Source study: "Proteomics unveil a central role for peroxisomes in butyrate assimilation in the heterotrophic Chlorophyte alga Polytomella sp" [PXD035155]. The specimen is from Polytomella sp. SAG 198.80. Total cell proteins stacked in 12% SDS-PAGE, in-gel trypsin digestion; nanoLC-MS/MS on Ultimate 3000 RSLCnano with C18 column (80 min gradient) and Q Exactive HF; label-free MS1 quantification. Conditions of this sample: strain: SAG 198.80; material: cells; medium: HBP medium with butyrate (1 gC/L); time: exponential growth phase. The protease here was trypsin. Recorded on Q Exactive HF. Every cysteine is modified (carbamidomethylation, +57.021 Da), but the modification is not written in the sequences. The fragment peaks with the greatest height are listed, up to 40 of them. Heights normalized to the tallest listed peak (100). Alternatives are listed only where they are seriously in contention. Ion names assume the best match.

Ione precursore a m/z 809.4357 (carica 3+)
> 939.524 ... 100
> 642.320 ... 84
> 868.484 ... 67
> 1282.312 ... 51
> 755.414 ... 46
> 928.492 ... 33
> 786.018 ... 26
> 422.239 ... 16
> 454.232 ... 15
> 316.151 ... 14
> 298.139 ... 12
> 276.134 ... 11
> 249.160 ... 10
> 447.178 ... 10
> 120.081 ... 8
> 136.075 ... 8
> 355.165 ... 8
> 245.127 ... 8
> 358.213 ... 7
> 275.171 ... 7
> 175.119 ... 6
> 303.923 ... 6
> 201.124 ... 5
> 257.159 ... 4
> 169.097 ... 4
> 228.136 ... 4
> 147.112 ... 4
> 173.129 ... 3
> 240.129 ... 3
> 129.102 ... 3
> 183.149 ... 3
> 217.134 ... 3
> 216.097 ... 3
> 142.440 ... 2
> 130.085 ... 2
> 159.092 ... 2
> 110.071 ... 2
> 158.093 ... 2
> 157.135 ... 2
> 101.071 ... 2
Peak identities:
939.524: y8
642.320: y5
868.484: y7
755.414: y6
928.492: y17 2+
422.239: y3
454.232: b5-H2O
316.151: b3
298.139: b3-H2O
276.134: internal FQ
120.081: imm F
136.075: imm Y
245.127: internal PF
358.213: internal PFL
275.171: y2
257.159: y2-H2O
169.097: b2-H2O
147.112: y1
129.102: y1-H2O
217.134: internal PF-CO
216.097: internal NT
130.085: y1-NH3
101.071: imm Q
Sequence: VSEVGVSSGNTPFLLALLGYFQK (prob. 90%)
Modified residues: none
Intensity explained: 76%
Backbone bonds with an ion: 9 of 22
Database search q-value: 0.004
Source protein: Phosphate acetyltransferase (PPAR00522_LOCUS16379, A0A7S0VCB8)
Protein positions: 42-64
Precursor neutral mass: 2425.285 Da